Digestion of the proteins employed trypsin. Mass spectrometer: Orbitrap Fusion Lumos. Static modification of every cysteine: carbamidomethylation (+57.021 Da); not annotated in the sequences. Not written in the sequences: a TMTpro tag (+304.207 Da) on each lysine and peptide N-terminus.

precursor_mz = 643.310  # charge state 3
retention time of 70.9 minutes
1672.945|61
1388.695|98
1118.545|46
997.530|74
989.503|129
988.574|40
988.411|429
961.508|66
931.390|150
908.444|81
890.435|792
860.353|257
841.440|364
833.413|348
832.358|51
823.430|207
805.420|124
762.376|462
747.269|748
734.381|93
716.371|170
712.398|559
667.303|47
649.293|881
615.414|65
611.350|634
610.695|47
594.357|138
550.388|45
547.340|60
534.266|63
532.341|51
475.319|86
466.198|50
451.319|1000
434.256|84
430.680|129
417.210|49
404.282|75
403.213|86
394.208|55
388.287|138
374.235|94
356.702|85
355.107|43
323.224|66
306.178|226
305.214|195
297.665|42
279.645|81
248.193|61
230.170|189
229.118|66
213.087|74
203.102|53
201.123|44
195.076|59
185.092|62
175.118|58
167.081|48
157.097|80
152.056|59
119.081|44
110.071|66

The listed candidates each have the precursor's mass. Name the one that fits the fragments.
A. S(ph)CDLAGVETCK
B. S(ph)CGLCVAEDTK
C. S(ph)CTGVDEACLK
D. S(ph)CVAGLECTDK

A, S(ph)CDLAGVETCK. Count of matched b and y ions: 11 for A, 1 for B, 1 for C and 1 for D.

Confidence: 99%
Marked peaks:
157.097  int. GV
201.123  int. DL-CO
229.118  int. DL
297.665  y2-NH3++
305.214  intact tag
306.178  y2++
356.702  y3++
451.319  y1+
534.266  b2-H3PO4+
611.350  y2+
649.293  b3-H3PO4+
712.398  y3+
747.269  b3+
762.376  b4-H3PO4+
823.430  y4-H2O+
832.358  a4+
833.413  b5-H3PO4+
841.440  y4+
860.353  b4+
890.435  b6-H3PO4+
931.390  b5+
988.411  b6+
989.503  b7-H3PO4+
997.530  y6+
1118.545  b8-H3PO4+